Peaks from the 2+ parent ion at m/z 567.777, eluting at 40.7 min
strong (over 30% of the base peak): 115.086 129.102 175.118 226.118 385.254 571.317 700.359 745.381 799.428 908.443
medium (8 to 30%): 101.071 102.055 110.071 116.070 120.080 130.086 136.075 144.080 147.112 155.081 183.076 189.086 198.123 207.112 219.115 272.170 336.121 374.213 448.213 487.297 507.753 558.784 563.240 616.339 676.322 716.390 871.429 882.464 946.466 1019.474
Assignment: STM(ox)VEADLPR
Estimated confidence: near certain, 99%
Mods: oxidation on M3
Chemical formula: C46H79N13O18S
Theoretical neutral mass: 1133.5387 Da
Cleavages seen: 7 of 9
Protein: Replication restart protein PriB (priB, Q9KUZ1)
Observed mass: 1133.539 Da
Peak assignments: 102.055: immonium E, 175.118: y1, 189.086: b2, 272.170: y2, 336.121: b3, 385.254: y3, 571.317: y5, 700.359: y6, 799.428: y7, 882.464: y8-CH4SO, 946.466: y8

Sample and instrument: Sample organism: Vibrio cholerae O1 biovar El Tor str. N16961. The sample: material: cell lysate immunoprecipitate; genotype: wild type with SPA-tagged vcdP over-expression plasmid; treatment: anti-FLAG pull-down; medium: LB; time: mid-log phase. The proteins were cleaved with trypsin. Instrument used: Q Exactive Plus. Fragmentation used: HCD.